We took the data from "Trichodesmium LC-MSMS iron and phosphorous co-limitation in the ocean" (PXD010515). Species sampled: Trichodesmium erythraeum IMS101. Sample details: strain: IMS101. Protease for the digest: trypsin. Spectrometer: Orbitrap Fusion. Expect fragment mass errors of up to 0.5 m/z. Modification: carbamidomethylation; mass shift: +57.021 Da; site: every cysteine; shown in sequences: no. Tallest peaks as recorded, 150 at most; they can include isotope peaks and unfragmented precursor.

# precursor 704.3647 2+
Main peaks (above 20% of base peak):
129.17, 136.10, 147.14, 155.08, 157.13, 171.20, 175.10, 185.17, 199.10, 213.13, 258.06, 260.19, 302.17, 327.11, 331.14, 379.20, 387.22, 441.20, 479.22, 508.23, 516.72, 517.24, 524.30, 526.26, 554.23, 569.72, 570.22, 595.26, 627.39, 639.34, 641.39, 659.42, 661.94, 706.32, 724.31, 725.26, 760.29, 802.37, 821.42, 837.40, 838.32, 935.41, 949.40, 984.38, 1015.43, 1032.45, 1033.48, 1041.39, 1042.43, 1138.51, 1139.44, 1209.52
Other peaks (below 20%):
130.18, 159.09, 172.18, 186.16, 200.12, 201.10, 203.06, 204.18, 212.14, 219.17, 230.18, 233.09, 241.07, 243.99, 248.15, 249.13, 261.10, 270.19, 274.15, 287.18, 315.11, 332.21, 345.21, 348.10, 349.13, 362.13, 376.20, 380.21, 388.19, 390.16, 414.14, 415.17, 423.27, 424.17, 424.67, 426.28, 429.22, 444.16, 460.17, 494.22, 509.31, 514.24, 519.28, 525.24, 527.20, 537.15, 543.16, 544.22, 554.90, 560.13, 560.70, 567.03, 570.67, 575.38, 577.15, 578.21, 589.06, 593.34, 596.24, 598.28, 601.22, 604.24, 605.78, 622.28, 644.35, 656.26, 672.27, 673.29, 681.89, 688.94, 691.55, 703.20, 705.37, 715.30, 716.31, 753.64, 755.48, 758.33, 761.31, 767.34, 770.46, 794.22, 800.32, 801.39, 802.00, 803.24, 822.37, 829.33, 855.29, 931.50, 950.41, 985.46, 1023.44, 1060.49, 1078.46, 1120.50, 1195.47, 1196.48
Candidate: VVAPGFIETDMTK, 99%
Modifications: none
Formula: C63H102N14O20S
Calculated monoisotopic mass: 1406.7116 Da
Matched intensity: 26%
Measured neutral mass: 1406.715 Da
Peak assignments: 147.14 is y1 +K | 248.15 is y2 +T | 379.20 is y3 +M | 494.22 is y4 +D | 595.26 is y5 +T | 724.31 is y6 +E | 837.40 is y7 +I | 984.38 is y8 +F | 1041.39 is y9 +G | 1138.51 is y10 +P | 569.72 is y10^2 | 1209.52 is y11 +A | 199.10 is b2 +VV | 270.19 is b3 +A | 362.13 is y3-NH3 | 171.20 is a2 | 596.24 is y5+i | 725.26 is y6+i | 838.32 is y7+i | 985.46 is y8+i | 1042.43 is y9+i | 1139.44 is y10+i